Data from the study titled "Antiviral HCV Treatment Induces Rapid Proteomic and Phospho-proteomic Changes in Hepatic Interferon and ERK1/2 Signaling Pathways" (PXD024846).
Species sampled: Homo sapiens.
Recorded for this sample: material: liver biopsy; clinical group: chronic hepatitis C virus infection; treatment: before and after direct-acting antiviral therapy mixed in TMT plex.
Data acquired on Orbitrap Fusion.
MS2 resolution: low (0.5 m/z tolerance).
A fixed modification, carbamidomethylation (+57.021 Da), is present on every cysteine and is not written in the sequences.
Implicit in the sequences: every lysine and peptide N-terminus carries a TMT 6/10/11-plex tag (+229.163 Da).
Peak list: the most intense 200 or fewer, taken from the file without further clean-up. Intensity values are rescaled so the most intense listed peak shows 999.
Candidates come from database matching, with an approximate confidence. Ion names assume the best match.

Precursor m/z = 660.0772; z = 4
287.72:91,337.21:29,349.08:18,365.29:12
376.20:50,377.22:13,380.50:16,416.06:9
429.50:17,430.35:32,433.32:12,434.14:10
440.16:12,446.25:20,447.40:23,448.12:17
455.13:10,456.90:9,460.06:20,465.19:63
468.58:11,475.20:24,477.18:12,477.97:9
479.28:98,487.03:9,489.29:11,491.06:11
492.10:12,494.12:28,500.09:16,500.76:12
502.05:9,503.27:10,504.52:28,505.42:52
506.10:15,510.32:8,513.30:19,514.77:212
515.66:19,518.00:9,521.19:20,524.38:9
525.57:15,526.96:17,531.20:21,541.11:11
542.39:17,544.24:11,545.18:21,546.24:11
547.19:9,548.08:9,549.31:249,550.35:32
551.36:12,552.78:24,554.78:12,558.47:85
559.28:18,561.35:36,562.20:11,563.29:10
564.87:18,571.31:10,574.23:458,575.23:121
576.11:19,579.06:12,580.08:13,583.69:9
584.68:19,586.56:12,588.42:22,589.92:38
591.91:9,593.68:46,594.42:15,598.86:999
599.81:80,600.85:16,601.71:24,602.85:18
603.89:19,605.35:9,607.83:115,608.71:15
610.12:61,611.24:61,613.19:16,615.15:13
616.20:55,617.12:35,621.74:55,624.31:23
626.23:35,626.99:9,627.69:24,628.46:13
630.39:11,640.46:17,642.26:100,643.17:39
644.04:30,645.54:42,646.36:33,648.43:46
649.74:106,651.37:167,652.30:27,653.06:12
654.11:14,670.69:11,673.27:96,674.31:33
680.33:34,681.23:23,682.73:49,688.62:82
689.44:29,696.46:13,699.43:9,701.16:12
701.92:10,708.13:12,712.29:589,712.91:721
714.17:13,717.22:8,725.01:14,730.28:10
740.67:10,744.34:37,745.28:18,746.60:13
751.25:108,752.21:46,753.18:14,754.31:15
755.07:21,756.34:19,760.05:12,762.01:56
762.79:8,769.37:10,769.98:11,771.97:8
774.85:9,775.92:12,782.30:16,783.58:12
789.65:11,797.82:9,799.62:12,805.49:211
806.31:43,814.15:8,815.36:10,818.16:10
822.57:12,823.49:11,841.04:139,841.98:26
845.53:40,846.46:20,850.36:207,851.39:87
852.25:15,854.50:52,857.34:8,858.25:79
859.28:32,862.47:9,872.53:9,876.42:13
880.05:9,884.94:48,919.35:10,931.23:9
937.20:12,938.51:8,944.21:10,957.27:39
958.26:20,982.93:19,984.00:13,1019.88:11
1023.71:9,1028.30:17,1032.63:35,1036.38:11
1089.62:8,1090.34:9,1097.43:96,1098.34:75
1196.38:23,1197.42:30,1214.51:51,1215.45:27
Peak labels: 574.23 is y5; 287.72 is y5++; 673.27 is y6; 744.34 is y7; 712.29 is y13++; 762.01 is y14++; 841.04 is y16++; 858.25 is b5; 957.27 is b6; 479.28 is b6++; 514.77 is b7++; 558.47 is b8++; 1214.51 is b9; 1097.43 is b8-H2O; 805.49 is y15++ or b14-H3PO4++; 575.23 is y5 iso1; 674.31 is y6 iso1; 745.28 is y7 iso1; 958.26 is b6 iso1; 1215.45 is b9 iso1
Ranked matches:
1. AQS[Phospho]FDVASVPPVAEWAVPQSSR 0.99
Modified residues: phosphorylation on S3
Elemental formula: C112[13C]4H179N29[15N]O38P
Calculated monoisotopic mass: 2636.2839 Da
Intensity explained: 29%
Protein: Intersectin-1 (ITSN1, Q15811)
Taxon: Homo sapiens
Neutral mass: 2636.280 Da